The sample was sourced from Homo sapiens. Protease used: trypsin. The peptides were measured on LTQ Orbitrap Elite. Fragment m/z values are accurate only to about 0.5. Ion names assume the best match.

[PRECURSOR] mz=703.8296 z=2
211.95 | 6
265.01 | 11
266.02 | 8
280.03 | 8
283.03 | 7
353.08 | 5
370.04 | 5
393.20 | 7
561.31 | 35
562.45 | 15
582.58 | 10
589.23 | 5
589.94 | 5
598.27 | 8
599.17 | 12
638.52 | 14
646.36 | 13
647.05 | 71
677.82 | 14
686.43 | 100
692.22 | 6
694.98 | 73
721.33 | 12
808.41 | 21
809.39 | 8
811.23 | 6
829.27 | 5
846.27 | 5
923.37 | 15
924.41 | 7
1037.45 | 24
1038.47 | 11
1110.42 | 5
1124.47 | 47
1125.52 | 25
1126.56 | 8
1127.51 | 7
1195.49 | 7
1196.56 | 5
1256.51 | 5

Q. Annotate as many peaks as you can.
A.
| m/z | ion |
|---|---|
| 280.03 | y2 |
| 393.20 | y3 |
| 561.31 | y5 |
| 721.33 | y6 |
| 808.41 | y7 |
| 923.37 | y8 |
| 1037.45 | y9 |
| 1124.47 | y10 |
| 1195.49 | y11 |
| 598.27 | y11++ |
| 647.05 | y12++ |
| 211.95 | b2 |
| 283.03 | b3 |
| 370.04 | b4 |
| 599.17 | b6 |
| 846.27 | b8 |
| 1256.51 | b12 |
| 589.23 | y11-H2O++ |
| 265.01 | b3-H2O |
| 353.08 | b4-NH3 |
| 829.27 | b8-NH3 |
| 1110.42 | b11-NH3 |
| 694.98 | precursor-H2O++ |
| 562.45 | y5 isotope |
| 809.39 | y7 isotope |
| 924.41 | y8 isotope |
| 1038.47 | y9 isotope |
| 1125.52 | y10 isotope |
| 1196.56 | y11 isotope |

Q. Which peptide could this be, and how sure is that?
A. NPASNDSC[Carbamidomethyl]PALEK[Label:2H(4)], 99%